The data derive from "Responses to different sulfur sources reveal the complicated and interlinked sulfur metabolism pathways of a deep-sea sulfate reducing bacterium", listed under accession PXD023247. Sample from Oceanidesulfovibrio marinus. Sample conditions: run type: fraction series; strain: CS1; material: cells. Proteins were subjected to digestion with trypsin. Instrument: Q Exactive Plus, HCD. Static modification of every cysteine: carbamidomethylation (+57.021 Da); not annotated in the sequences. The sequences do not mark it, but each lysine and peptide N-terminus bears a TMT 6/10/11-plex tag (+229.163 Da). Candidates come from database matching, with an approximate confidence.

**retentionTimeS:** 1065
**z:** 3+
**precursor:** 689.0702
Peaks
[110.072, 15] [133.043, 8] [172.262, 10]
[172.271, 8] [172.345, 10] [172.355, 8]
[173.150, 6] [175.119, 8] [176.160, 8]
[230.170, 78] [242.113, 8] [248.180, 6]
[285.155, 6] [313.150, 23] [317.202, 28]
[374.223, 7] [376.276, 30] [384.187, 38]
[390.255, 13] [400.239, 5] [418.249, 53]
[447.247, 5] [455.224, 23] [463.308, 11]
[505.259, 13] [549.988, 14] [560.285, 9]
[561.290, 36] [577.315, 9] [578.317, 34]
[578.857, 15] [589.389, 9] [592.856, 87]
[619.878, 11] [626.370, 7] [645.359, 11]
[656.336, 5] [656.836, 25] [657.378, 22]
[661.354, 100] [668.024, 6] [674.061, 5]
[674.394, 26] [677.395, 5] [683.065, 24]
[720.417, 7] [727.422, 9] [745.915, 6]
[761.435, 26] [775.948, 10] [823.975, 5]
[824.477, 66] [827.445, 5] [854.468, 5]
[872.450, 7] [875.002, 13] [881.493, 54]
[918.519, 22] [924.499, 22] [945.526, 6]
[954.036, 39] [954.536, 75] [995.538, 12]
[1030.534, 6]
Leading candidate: STPPSQKPGTYSK, almost certain, 99%
Chemical formula: C84[13C]12H156N19[15N]3O27
Monoisotopic mass: 2064.1824 Da
Error: +3.1 ppm
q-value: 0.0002
Taxon: Oceanidesulfovibrio marinus
Measured neutral mass: 2064.189 Da
Stretches of unproven order: P4-Q6, P8-G9
Fragment assignments: cleaved tag (230.17); PSQ internal (313.15); b1 (317.20); y1 (376.28); a2 (390.26); b2-H2O (400.24); b2 (418.25); y2 (463.31); y11+++ (549.99); b7++ (592.86); y7++ (619.88); y3 (626.37); prec-H2O+++ (683.07); b10++ (720.42); y4 (727.42); y10++ (775.95); y11++ (824.48); b6 (827.45); y12++ (875.00); y6 (881.49)